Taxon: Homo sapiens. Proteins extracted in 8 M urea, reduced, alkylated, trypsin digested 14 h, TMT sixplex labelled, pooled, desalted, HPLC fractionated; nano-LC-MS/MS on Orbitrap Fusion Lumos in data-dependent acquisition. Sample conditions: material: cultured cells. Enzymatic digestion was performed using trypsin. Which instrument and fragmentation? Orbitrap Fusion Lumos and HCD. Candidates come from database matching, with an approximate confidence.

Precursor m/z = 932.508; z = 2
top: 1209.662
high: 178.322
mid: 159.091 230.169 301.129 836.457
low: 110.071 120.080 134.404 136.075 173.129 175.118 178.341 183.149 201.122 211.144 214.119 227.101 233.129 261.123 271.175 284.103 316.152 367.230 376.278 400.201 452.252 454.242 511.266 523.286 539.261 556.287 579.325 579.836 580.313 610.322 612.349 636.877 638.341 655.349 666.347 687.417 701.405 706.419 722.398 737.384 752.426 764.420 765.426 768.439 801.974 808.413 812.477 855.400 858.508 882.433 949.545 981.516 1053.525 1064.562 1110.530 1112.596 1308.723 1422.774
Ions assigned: 136.075 -> imm(Y), 159.091 -> imm(W), 173.129 -> internal IS-28, 175.118 -> y1, 201.122 -> internal IS, 214.119 -> internal NV, 233.129 -> internal PY-28, 261.123 -> internal PY, 271.175 -> y2-17, 301.129 -> internal WN, 539.261 -> b5-17, 556.287 -> b5, 638.341 -> b6-17, 655.349 -> b6, 836.457 -> y7, 949.545 -> y8, 1112.596 -> y9, 1209.662 -> y10, 1308.723 -> y11, 1422.774 -> y12
Ranked matches: {"VGVWNVPYISQAYVIR": 0.90}
PTMs: none | Share of listed intensity explained: 49% | Backbone bonds with an ion: 7 of 15 | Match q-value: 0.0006 | Protein match: Multifunctional procollagen lysine hydroxylase and glycosyltransferase LH3 (PLOD3, O60568) | Location: 453-468 | Taxon: Homo sapiens | Residues the ladder does not order: V1-W4, S10-I15